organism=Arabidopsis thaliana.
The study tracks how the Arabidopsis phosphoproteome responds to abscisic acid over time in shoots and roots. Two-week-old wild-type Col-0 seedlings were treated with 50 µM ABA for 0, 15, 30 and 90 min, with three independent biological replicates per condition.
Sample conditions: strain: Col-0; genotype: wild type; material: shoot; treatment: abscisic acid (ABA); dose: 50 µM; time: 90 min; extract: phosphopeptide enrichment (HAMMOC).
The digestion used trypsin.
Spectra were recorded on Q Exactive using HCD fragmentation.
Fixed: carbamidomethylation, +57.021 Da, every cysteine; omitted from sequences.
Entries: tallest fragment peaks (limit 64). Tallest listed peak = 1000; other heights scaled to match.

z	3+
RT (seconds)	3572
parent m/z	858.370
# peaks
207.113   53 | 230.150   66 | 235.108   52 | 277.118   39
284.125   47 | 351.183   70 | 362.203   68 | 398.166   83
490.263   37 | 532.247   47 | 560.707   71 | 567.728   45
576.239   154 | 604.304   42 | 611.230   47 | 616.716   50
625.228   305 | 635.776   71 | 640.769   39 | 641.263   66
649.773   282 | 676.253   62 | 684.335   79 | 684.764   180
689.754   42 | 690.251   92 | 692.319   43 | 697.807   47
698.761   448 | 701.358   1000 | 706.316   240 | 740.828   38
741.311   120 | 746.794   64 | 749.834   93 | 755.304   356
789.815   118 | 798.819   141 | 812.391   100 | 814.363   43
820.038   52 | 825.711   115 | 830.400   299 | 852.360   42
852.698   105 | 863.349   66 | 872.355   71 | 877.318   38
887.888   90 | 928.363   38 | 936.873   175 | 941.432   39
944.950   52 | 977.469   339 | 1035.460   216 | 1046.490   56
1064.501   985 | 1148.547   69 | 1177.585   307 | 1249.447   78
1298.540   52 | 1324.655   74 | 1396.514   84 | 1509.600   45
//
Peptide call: TKNS[Phospho]NHDENEFISFEPNQNTK [90%] or T[Phospho]KNSNHDENEFISFEPNQNTK [5%]
Elemental formula: C105H158N31O43P
Calculated mass: 2572.0867 Da
Share of listed intensity explained: 84%
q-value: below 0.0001
What each peak is for the first candidate: b_4-H3PO4++ (207.113) | b_2 (230.150) | internal SF (235.108) | internal EF (277.118) | y_6++ (351.183) | y_3 (362.203) | y_4 (490.263) | b_9++ (560.707) | b_10-H3PO4++ (576.239) | y_5 (604.304) | b_10-NH3++ (616.716) | b_5 (625.228) | b_11-H3PO4++ (649.773) | y_6-NH3 (684.335) | b_11-H2O++ (689.754) | b_11-NH3++ (690.251) | b_11++ (698.761) | y_6 (701.358) | b_12-H3PO4++ (706.316) | b_12-NH3++ (746.794) | b_13-H3PO4++ (749.834) | b_12++ (755.304) | b_13-H2O++ (789.815) | b_13++ (798.819) | y_7-H2O (812.391) | precursor-H3PO4+++ (825.711) | y_7 (830.400) | precursor-H2O+++ (852.360) | precursor-NH3+++ (852.698) | b_14-H2O++ (863.349) | b_14++ (872.355) | b_7 (877.318) | b_15-H3PO4++ (887.888) | b_15-NH3++ (928.363) | b_15++ (936.873) | y_8 (977.469) | y_9-H2O (1046.490) | y_9 (1064.501) | y_10 (1177.585) | b_10 (1249.447) | b_11-H3PO4 (1298.540) | y_11 (1324.655) | b_11 (1396.514) | b_12 (1509.600)